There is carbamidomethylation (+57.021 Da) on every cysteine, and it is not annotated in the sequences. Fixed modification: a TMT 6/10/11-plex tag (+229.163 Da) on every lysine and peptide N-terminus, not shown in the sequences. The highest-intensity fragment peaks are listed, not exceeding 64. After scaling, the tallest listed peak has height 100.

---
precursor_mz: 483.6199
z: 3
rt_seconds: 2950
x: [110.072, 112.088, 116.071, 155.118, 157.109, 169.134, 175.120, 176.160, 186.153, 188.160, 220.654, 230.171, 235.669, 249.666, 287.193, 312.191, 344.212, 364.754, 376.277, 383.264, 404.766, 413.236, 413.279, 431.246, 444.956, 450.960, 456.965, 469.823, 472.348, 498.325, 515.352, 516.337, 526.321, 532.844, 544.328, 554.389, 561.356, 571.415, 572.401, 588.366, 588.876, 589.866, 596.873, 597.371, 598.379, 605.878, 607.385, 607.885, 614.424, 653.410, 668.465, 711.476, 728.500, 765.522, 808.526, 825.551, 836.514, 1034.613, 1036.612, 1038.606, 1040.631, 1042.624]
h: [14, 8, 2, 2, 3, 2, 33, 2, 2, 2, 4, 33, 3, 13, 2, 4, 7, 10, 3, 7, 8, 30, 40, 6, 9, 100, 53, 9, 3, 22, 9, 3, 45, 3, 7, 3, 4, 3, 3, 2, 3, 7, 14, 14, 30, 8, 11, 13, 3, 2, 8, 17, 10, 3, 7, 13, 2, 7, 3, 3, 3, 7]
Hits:
* GGS(+79.97)LPPVKR | 0.99
Modified residues: phosphorylation on S3
Calculated mass: 1447.8318 Da
Share of listed intensity explained: 56%
Backbone bonds with an ion: 6 of 8
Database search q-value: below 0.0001
Protein match: Metastasis-associated protein MTA1 (Mta1, Q8K4B0)
Organism: Mus musculus
Order not fixed by the main ion series: P6-K8
Ion assignments: imm. R-NH3 = 112.088; y1-H2O = 157.109; y1 = 175.120; whole tag = 230.171; b1 = 287.193; b2 = 344.212; y4++ = 364.754; y5-NH3++ = 404.766; b3-H3PO4 = 413.236; y5++ = 413.279; prec-H3PO4+++ = 450.960; y6++ = 469.823; y2-NH3 = 515.352; b4-H3PO4 = 526.321; y8-H3PO4++ = 532.844; PVK internal = 554.389; b8-H3PO4++ = 588.876; y3-NH3 = 614.424; y4-NH3 = 711.476; y4 = 728.500; y5-NH3 = 808.526; y5 = 825.551

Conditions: The material is from Mus musculus. Conditions of this sample: method: TMT labelled, phosphopeptide enrichment, LC-MS/MS. Protease used: trypsin. The method of fragmentation was HCD.